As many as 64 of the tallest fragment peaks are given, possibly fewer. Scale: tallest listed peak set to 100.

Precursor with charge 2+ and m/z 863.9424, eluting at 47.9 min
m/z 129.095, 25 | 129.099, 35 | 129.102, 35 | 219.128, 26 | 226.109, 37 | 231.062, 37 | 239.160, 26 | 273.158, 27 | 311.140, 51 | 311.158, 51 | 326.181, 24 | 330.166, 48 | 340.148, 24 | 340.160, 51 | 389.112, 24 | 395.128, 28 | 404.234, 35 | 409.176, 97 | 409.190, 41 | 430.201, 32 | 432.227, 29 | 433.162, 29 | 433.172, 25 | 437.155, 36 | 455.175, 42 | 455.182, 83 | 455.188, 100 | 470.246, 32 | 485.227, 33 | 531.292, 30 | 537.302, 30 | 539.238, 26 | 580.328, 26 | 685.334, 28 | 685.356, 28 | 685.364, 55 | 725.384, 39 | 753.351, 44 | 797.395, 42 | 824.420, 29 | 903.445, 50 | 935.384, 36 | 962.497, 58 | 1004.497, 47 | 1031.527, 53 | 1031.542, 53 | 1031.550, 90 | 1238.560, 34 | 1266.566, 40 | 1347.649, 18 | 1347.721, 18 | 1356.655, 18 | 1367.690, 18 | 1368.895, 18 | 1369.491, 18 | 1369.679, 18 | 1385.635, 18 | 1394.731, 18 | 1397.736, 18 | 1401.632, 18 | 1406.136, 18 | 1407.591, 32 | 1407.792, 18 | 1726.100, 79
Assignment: [-17.0265]-QLDDLKGAFASLSELH
ID confidence: 0.99
Modifications: cyclisation to pyroglutamate on the N-terminus; Chemical formula: C77H119N19O26; Monoisotopic mass: 1725.8574 Da; Intensity explained: 18%; Bond coverage: 8 of 15; Organism: Bos taurus; Residues the ladder does not order: Q1-D3, F9-A10, S11-L12, S13-H16
Annotated peaks:
- b3, 340.15
- b4-H2O, 437.16
- b4, 455.18
- y4, 485.23
- y11++, 580.33
- y6, 685.36
- a7, 725.38
- b7, 753.35
- b8, 824.42
- y8, 903.45
- y10, 1031.53
- y13-H2O, 1369.68

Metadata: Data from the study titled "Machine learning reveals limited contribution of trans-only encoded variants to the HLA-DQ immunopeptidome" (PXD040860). In terms of species, the sample is from Homo sapiens. Experimental condition: run type: fraction series; strain: IHW09043; material: HLA-homozygous B lymphoblastoid cells; medium: RPMI with 15% fetal bovine serum and sodium pyruvate; extract: HLA-DQ-bound peptides (SPVL3 antibody affinity eluate); fraction: RP-HPLC fraction 24. The workflow contained no protease digestion step. Acquisition was done on TripleTOF 5600.